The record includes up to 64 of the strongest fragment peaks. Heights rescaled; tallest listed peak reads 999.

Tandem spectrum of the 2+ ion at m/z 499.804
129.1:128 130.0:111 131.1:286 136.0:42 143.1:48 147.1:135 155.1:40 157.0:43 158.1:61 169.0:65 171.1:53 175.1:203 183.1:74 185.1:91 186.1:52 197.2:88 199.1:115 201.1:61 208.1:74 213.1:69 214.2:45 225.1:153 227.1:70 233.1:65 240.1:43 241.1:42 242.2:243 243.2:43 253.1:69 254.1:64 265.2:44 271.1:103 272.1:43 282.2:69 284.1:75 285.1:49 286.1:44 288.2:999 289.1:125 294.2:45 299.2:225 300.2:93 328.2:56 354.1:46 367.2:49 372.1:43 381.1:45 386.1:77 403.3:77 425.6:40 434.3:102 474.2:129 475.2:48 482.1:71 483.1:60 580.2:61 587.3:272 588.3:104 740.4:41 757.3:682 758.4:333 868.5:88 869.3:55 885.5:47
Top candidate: QK[+42.0106]ILADIR
Match confidence: 0.75
Could also be: [+42.0106]-QKILADIR 0.25
The doubt is over which residue is modified.
Organism: Rattus norvegicus
Observed mass: 997.593 Da
Fragment ions for the first candidate:
y1-NH3	158.1
y1	175.1
a2 or y2-NH3	271.1
b2-NH3	282.2
y2	288.2
b2	299.2
y3	403.3
y4	474.2
y4 isotope	475.2
y5	587.3
y5 isotope	588.3

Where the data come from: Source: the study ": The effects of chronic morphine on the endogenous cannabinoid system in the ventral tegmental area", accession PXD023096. Source organism: Rattus norvegicus. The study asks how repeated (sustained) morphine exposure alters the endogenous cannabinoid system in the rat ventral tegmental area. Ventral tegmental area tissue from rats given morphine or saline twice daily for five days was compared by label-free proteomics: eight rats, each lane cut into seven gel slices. The sample: strain: Sprague Dawley; material: ventral tegmental area tissue; extract: RIPA lysate, SDS-PAGE in-gel trypsin digest. The instrument used was Orbitrap Fusion Lumos. Expect fragment mass errors of up to 0.5 m/z.